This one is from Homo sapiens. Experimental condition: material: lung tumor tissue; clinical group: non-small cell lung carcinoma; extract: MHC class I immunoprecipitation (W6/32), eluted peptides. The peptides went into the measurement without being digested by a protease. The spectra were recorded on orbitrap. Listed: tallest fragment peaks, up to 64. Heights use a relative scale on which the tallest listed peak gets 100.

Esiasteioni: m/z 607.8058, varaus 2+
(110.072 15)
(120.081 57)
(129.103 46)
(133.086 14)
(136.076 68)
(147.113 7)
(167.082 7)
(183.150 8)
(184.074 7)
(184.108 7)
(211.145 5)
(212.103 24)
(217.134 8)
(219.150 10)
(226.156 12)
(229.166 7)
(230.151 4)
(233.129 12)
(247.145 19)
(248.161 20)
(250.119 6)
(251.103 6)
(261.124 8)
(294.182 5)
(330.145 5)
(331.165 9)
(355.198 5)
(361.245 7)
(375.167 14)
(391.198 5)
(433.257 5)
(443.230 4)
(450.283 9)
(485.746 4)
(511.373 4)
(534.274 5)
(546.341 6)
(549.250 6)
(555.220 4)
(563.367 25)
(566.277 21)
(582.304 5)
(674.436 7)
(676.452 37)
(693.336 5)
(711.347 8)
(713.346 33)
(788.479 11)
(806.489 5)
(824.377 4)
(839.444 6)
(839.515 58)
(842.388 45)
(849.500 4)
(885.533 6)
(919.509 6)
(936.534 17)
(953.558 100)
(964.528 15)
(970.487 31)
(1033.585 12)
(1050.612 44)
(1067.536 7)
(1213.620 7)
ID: FPKEFPYRM
Confidence in the match: 0.99
Chemical formula: C59H83N13O13S | Calculated mass: 1213.5954 Da | Matched intensity: 30% | Backbone bonds with an ion: 5 of 8 | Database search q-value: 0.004 | Protein: Cyclin-C (CCNC, P24863) | Location: 124-132 | Order taken from the database: P6-M9
Matched peaks:
ion	m/z
y4	566.277
y5	713.346
y6	842.388
y7	970.487
y7 2+	485.746
y8	1067.536
y8 2+	534.274
y4-NH3	549.250
y6-H2O	824.377
a2	217.134
internal PKE	355.198
Imm-F	120.081
Imm-Y	136.076
Looks chimeric with: YPNYLIRKF, charge 2, m/z 607.34; its peaks: b2 261.124, y2 294.182, b3 375.167, y3 450.283, y4 563.367, y5 676.452, y6 839.515, y7 953.558, y8 1050.612